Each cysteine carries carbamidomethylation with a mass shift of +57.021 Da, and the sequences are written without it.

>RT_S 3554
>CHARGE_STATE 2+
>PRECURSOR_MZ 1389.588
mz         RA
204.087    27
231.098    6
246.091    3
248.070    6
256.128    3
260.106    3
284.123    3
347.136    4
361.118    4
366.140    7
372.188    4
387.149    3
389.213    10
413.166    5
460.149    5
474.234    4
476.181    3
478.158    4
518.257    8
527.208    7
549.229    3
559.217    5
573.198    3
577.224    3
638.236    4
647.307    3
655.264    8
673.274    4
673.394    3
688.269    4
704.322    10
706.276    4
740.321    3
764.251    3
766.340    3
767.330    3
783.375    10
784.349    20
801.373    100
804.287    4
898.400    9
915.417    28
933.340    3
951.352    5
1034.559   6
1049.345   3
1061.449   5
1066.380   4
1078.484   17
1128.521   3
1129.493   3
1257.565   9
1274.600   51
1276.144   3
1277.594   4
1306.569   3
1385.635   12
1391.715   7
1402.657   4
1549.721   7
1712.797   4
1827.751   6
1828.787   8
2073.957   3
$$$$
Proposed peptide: TESCVENMDYFQPVYNPGEENQK (high, 99%)
Molecular formula: C118H172N30O44S2 | Calculated monoisotopic mass: 2777.1585 Da | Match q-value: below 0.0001 | Protein's organism: Ovis aries | Precursor neutral mass: 2777.161 Da | Residues the ladder does not order: T1-E2, S3-C4, N7-M8, P13-V14, N21-K23
Annotation:
- y3, 389.21
- y4, 518.26
- y5, 647.31
- y6, 704.32
- y7, 801.37
- y8, 915.42
- y9, 1078.48
- y11, 1274.60
- y12, 1402.66
- y13, 1549.72
- y14, 1712.80
- b2, 231.10
- b4, 478.16
- b5, 577.22
- b6, 706.28
- b8, 951.35
- b9, 1066.38
- y3-NH3, 372.19
- y7-NH3, 784.35
- y8-NH3, 898.40
- y9-NH3, 1061.45
- y11-NH3, 1257.57
- y12-NH3, 1385.64
- b4-H2O, 460.15
- b5-H2O, 559.22
- b6-H2O, 688.27
- b8-H2O, 933.34
- b9-NH3, 1049.35
- a5, 549.23
- int NM, 246.09
- int SC, 248.07
- int CV, 260.11
- int PGE, 284.12
- int SCV, 347.14
- int NMD, 361.12
- int PGEE, 413.17
- int PVYN, 474.23
- int ESCV, 476.18
- int PGEEN, 527.21
- int PGEENQ, 655.26

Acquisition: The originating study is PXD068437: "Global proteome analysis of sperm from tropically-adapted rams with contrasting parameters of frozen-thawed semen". Taxonomy: Ovis aries. Recorded for this sample: strain: hair sheep. Digestion: trypsin. Acquisition was done on Q Exactive Plus.